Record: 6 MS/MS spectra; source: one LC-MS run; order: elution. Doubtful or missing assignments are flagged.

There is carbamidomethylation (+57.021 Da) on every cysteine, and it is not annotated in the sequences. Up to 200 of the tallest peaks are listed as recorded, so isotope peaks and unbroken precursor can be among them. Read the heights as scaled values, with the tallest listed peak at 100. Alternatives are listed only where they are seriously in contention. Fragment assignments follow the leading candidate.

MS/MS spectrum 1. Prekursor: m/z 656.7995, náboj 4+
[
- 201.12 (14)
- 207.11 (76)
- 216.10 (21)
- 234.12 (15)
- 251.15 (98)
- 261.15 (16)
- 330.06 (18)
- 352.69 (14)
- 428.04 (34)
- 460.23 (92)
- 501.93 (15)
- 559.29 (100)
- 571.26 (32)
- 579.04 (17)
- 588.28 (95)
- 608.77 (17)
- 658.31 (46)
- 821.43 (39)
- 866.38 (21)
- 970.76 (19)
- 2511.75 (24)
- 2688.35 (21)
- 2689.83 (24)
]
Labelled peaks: 216.10: internal TN | 251.15: b2 | 460.23: y4 | 571.26: y5-NH3 | 588.28: y5 | 608.77: b10²⁺ | 866.38: y7
Likeliest peptide: LHEDTPAHEWVITNDDYQNGNR
Match confidence: low
Lower-ranked matches: none

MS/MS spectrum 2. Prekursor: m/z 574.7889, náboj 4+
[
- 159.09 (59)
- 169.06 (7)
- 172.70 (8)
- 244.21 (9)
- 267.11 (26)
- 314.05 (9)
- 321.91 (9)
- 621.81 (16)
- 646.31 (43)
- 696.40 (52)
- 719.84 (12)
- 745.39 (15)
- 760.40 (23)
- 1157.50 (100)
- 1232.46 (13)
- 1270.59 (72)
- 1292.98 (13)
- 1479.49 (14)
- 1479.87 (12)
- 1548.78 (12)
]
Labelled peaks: 267.11: b2 | 646.31: y6 | 719.84: b15²⁺ | 745.39: y7 | 1157.50: b12 | 1270.59: b13
Likeliest peptide: HEGPEGAGHLGDLPALVVNNDGK
Match confidence: high
Lower-ranked matches: none

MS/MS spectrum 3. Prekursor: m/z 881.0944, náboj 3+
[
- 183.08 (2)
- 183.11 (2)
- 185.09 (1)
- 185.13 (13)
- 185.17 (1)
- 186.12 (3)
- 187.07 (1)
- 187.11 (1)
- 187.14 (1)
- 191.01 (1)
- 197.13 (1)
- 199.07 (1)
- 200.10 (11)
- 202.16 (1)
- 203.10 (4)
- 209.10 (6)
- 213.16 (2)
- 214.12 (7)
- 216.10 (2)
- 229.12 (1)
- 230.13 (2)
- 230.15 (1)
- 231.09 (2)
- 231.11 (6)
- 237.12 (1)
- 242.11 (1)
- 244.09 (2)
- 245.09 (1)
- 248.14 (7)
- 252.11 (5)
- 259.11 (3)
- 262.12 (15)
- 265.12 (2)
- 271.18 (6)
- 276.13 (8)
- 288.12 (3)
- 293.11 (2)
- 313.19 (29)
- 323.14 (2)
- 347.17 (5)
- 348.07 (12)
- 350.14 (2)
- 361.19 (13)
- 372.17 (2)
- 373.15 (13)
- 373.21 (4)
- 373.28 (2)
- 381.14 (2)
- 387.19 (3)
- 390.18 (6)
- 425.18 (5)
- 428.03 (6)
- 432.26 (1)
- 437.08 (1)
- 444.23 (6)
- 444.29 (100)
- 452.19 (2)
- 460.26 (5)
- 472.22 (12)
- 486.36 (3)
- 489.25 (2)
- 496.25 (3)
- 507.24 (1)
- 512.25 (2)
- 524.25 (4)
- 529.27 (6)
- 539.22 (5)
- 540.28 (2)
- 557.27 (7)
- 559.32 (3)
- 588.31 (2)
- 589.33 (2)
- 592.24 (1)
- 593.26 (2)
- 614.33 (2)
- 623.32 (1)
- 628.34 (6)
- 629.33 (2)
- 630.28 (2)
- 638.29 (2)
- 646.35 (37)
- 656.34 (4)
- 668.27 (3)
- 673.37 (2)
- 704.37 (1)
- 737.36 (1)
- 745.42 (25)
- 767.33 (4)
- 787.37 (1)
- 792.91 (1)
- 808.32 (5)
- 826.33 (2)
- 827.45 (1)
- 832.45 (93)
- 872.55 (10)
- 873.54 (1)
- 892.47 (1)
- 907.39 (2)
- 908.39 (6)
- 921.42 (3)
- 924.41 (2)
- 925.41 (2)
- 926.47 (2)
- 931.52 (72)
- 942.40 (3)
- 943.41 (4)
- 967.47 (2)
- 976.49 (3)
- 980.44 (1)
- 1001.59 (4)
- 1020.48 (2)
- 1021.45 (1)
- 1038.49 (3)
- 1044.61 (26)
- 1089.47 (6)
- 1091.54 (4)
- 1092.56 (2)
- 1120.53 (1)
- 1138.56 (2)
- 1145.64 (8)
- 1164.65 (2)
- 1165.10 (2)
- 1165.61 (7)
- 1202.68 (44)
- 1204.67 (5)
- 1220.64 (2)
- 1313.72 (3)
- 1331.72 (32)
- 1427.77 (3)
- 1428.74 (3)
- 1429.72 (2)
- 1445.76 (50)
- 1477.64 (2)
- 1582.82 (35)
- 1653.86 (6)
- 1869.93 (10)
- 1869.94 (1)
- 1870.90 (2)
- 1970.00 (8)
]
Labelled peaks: 187.14: y3²⁺ | 203.10: a2 | 231.09: b2 | 373.28: y3 | 486.36: y4 | 872.55: y8 | 942.40: b8 | 1001.59: y9 | 1089.47: b9 | 1164.65: y10 | 1477.64: b13
Likeliest peptide: TETIAHCEFTTGEYEGTEVILLK
Match confidence: high
Lower-ranked matches: none

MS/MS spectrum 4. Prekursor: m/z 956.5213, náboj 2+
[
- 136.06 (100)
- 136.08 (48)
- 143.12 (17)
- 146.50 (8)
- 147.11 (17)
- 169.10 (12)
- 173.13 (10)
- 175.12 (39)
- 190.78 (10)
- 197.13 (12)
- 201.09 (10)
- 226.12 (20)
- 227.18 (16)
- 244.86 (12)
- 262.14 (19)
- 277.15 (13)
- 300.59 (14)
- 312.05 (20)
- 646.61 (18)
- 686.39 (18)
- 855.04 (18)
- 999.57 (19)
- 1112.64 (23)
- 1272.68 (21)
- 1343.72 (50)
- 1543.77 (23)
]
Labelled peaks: 175.12: y1 | 227.18: b2 | 686.39: y6 | 999.57: y9 | 1112.64: y10 | 1272.68: y11 | 1343.72: y12 | 1543.77: y14
Likeliest peptide: LIAAAEACIAELNLNAVR
Match confidence: high
Lower-ranked matches: none

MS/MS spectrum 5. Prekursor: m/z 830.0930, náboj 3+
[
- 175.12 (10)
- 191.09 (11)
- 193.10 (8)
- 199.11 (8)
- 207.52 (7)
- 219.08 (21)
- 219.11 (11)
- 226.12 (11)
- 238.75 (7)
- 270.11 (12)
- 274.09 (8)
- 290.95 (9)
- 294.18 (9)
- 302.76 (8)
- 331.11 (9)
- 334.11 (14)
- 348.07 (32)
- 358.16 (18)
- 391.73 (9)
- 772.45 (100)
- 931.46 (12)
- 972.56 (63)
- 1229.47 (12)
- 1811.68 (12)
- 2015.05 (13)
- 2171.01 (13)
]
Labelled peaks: 175.12: y1 | 191.09: a2 | 199.11: internal PT | 219.08: b2 | 270.11: b3-CH4SO | 334.11: b3 | 358.16: internal VEE | 772.45: y7 | 972.56: y9
Likeliest peptide: M(+15.99)ADPTIVEEVMNAVSIPVMAKAR
Match confidence: low
Lower-ranked matches: none

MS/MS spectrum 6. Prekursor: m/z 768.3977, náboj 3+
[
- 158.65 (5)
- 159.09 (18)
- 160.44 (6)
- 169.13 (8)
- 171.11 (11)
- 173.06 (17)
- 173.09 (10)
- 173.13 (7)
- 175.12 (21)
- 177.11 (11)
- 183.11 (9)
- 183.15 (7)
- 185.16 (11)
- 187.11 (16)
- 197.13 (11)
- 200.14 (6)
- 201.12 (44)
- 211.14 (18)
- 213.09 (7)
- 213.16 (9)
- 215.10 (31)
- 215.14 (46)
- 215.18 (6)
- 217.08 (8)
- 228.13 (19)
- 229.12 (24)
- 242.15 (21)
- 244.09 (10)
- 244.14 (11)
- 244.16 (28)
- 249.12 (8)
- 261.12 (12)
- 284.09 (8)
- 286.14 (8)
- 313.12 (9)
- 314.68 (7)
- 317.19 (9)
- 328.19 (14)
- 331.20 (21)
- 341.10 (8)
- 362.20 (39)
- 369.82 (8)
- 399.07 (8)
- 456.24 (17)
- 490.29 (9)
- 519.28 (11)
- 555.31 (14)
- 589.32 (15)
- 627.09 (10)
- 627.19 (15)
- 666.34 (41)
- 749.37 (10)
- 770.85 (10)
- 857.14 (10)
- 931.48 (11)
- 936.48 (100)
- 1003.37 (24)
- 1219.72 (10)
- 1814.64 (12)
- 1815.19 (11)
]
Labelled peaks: 187.11: a2 | 215.10: b2 | 244.16: y2 | 328.19: b3 | 331.20: y3 | 456.24: b4 | 519.28: y5 | 555.31: b5 | 666.34: y6 | 936.48: y9
Likeliest peptide: DVLQVVIGDGEEIGNVFTSSPK
Match confidence: high
Lower-ranked matches: none

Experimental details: Sample conditions: organism: Bacillus sp. Digestion protease: trypsin.